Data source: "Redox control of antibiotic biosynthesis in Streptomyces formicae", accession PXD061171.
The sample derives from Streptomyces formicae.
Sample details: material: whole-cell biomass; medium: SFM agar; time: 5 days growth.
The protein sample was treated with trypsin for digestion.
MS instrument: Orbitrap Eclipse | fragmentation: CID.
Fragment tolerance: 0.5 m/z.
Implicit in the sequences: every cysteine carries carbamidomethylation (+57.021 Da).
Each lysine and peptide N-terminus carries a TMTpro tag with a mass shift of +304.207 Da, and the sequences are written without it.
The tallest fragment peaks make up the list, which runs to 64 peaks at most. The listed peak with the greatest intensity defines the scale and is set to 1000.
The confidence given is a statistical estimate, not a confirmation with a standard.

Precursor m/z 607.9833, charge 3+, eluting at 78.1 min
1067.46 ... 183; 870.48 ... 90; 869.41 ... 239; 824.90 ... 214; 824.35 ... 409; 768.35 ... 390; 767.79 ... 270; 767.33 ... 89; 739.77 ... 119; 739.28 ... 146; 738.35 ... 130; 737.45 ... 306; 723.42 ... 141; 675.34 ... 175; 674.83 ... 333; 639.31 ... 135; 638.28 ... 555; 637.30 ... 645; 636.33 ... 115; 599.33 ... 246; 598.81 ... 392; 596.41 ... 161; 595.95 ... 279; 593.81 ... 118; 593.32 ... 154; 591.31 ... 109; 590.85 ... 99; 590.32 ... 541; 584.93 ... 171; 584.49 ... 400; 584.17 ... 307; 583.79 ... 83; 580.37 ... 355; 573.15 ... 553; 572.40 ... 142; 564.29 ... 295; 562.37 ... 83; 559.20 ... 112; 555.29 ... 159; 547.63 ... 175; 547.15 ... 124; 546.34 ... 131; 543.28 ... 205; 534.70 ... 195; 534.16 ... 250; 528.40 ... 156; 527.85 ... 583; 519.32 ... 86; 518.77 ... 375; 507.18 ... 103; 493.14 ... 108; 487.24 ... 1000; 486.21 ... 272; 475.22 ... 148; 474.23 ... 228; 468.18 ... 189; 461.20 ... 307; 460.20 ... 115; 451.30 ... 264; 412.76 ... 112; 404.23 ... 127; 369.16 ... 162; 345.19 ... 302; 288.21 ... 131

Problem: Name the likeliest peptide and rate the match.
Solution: VAYVSETMYEGIR
Match confidence: secure, 99%

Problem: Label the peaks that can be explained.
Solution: y_2 +IR = 288.21, y_3 +G = 345.19, y_4 +E = 474.23, y_5 +Y = 637.30, y_6 +M = 768.35, y_7 +T = 869.41, y_9++ +SE = 543.28, b_1 +V = 404.23, b_4 +AYV = 737.45, b_7++ +SET = 527.85, b_9++ +MY = 675.34, b_10++ +E = 739.28, b_11++ +G = 767.79, b_12++ +I = 824.35, b_7-H2O++ = 518.77, b_4 iso1 = 738.35, y_7 iso1 = 870.48